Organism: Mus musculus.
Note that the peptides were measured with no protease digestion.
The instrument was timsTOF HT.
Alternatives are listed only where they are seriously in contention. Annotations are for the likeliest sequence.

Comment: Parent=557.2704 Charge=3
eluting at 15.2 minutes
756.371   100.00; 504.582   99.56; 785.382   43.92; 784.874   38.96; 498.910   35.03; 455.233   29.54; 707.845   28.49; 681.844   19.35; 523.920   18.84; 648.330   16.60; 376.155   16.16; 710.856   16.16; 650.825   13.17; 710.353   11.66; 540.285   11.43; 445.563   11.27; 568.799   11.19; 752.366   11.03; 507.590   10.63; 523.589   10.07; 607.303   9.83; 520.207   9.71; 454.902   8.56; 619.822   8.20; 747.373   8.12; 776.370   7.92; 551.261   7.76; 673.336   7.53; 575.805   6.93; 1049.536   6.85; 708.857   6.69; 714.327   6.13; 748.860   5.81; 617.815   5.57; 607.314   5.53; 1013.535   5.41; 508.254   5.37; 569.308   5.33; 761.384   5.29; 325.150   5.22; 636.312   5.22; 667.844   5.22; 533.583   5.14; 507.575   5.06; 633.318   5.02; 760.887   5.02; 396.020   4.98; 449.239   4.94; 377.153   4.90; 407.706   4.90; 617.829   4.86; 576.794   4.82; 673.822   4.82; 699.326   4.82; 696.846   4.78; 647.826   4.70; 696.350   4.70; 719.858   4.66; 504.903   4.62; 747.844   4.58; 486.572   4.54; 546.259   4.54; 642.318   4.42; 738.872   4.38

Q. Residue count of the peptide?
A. The peptide is 16 residues long.

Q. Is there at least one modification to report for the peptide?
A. No, nothing to report.

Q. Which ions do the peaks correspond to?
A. y3 376.16; y14 3+ 504.58; y5 520.21; y15 3+ 523.59; y15 3+ 13C 523.92; prec-H2O 3+ 551.26; b11 2+ 575.81; y11 2+ 607.30; y12-NH3 2+ 642.32; b13 2+ 647.83; y12 2+ 650.83; b14 2+ 696.35; b14 2+ 13C 696.85; y13-NH3 2+ 699.33; y13 2+ 707.85; y14-H2O 2+ 747.37; y14-NH3 2+ 747.84; b15-NH3 2+ 752.37; y14 2+ 756.37; b15 2+ 760.89; b15 2+ 13C 761.38; y15-NH3 2+ 776.37; y15 2+ 784.87; y15 2+ 13C 785.38; b10 1013.54

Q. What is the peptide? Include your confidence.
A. TGPNSSIRSLHSGPEM
Posterior probability: 0.99
Next best: none